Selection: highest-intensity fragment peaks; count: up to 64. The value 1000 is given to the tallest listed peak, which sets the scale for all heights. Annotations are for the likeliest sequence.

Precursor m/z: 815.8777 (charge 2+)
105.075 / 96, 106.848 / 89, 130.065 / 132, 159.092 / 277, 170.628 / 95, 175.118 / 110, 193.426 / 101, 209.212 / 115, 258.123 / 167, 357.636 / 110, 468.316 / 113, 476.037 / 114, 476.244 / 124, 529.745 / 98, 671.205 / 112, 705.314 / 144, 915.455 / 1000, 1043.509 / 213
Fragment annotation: 175.12: y1 | 476.24: y4 | 705.31: y7 | 915.46: y9 | 1043.51: y11 | 258.12: b2 | 159.09: imm. W
Rank 1: WADSQGAPLGGDSVDR - high
PTMs: none
Theoretical neutral mass: 1629.7383 Da
Intensity explained: 63%
Measured neutral mass: 1629.741 Da
Stretches of unproven order: W1-A2, D3-Q5, G6-A7, P8-L9, G10-D12, S13-D15

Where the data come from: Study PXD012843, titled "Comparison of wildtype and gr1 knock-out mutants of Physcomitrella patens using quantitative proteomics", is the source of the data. The material is from Physcomitrium patens. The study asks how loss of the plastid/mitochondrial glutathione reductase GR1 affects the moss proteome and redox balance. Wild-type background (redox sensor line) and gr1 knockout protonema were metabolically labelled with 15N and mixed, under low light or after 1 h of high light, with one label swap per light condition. Conditions of this sample: material: protonema; treatment: high light; time: 1 h; mixed genotypes: wild type background (plastid roGFP2 sensor line) and gr1 knockout. enzyme=trypsin. How were the spectra acquired? On Q Exactive, using HCD.